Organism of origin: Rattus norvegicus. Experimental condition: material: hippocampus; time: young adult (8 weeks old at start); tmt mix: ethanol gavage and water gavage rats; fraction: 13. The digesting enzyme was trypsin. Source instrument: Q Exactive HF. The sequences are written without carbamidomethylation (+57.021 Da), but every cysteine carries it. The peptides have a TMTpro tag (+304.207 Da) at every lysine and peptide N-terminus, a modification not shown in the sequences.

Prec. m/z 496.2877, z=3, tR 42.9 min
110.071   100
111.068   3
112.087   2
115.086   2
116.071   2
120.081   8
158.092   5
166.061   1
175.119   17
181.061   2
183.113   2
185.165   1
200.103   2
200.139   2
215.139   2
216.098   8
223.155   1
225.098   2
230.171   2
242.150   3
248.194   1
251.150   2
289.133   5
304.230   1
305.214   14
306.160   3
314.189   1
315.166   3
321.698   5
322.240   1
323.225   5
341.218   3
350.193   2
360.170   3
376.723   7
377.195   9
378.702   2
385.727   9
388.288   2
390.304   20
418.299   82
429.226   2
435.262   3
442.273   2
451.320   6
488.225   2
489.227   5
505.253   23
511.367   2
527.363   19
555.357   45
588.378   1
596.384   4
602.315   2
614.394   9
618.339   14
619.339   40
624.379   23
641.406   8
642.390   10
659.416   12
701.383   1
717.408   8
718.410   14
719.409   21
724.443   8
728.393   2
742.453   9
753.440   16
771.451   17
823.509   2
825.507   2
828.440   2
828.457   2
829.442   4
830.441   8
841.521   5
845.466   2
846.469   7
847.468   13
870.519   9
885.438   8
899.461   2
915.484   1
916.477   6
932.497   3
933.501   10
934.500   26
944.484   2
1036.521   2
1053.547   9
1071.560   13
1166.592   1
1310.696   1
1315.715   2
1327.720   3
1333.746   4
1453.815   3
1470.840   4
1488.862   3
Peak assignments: y1 +R = 175.119, y2 +M = 306.160, y3 +A = 377.195, y4 +Q = 505.253, y5 +L = 618.339, y6 +V = 717.408, y7 +Q = 845.466, y8 +S = 932.497, b1 +L = 418.299, b2 +H = 555.357, b3 +S = 642.390, b3(2+) = 321.698, b4(2+) +Q = 385.727, b5(2+) +V = 435.262, y1-NH3 = 158.092, y2-NH3 = 289.133, y3-NH3 = 360.170, y4-NH3 = 488.225, y7-NH3 = 828.440, b3-H2O = 624.379, b4-H2O(2+) = 376.723, a1 = 390.304, a2 = 527.363, a3 = 614.394, internal QA = 200.103, internal SQ = 216.098, internal HS = 225.098, internal LQ = 242.150, internal SQV = 315.166, internal QVL = 341.218, Imm-H = 110.071, Imm-R-NH3 = 112.087, intact tag = 305.214
Putative peptide: LHSQVLQAMR (0.99)
Formula: C58[13C]7H112N18[15N]2O17S | Precursor mass error: +0.1 ppm | Matched intensity: 55% | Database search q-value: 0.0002 | Precursor neutral mass: 1485.841 Da | Stretches of unproven order: none